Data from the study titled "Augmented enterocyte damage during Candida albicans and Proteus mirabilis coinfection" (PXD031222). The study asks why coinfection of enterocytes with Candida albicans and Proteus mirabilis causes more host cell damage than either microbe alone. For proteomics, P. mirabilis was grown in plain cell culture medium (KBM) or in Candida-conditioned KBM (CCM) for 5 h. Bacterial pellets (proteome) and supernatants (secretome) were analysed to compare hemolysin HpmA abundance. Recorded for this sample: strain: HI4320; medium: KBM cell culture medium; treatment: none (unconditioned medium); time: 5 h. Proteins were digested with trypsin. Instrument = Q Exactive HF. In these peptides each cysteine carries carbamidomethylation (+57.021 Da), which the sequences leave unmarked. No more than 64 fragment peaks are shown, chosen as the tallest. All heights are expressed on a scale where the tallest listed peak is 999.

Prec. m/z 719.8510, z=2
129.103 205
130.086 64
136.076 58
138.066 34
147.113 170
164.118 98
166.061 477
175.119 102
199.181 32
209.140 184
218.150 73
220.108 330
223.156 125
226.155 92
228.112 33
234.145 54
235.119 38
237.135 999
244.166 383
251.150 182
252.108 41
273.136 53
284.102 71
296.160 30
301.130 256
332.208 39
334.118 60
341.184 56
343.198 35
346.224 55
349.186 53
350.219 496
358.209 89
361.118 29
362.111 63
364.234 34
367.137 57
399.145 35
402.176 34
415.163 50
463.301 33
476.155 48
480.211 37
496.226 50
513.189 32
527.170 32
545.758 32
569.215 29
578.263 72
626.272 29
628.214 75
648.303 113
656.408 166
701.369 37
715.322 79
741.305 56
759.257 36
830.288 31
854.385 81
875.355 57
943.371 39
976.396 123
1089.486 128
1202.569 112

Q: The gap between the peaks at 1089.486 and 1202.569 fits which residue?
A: Measured gap 113.083 versus residue mass 113.084: a match to leucine or isoleucine (L/I).

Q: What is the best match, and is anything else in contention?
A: VHLITCHNDMAK
Est. probability: 99%

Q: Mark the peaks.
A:
147.11,y1+
218.15,y2+
349.19,y3+
578.26,y5+
715.32,y6+
875.36,y7+
976.40,y8+
1089.49,y9+
1202.57,y10+
237.14,b2+
350.22,b3+
463.30,b4+
545.76,b9++
129.10,y1-H2O+
130.09,y1-NH3+
332.21,b3-H2O+
209.14,a2+
361.12,NDM internal
364.23,HLI internal
367.14,HND internal
399.15,TCH internal
513.19,TCHN internal
527.17,CHND internal

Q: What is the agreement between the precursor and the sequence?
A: Calc. m/z 719.8501, error +1.2 ppm.